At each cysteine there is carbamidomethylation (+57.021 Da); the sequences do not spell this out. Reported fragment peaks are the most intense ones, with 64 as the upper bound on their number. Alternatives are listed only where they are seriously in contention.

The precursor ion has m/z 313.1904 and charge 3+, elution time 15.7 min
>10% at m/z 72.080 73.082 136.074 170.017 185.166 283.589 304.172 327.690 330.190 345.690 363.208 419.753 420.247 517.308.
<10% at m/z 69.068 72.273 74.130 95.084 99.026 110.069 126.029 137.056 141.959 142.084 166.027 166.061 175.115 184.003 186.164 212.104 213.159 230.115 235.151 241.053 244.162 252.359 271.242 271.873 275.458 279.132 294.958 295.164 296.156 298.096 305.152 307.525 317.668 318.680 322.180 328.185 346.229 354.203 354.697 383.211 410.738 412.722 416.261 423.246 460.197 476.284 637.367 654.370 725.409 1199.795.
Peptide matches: {"VLAHTQIR": 0.99}
Monoisotopic mass: 936.5505 Da; Explained intensity: 52%; Bonds covered: 5 of 7; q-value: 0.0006; Stretches of unproven order: Q6-R8
Annotation:
* 72.080 = immonium V
* 73.082 = immonium V isotope
* 110.069 = immonium H
* 185.166 = a2
* 212.104 = internal TQ-H2O
* 213.159 = b2
* 230.115 = internal TQ
* 318.680 = y5-H2O++
* 327.690 = y5++
* 354.203 = y6-H2O++
* 354.697 = y6-NH3++
* 363.208 = y6++
* 410.738 = y7-H2O++
* 416.261 = y3
* 419.753 = y7++
* 517.308 = y4
* 654.370 = y5
* 725.409 = y6

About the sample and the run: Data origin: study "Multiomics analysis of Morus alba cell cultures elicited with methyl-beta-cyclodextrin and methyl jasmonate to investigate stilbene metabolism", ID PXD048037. Source species: Morus alba. Sample details: material: suspension culture cells; extract: total protein, phenol extraction, tryptic digest; time: 72 h. The digest was prepared with trypsin. Acquisition: CID on 6550 iFunnel Q-TOF LC/MS.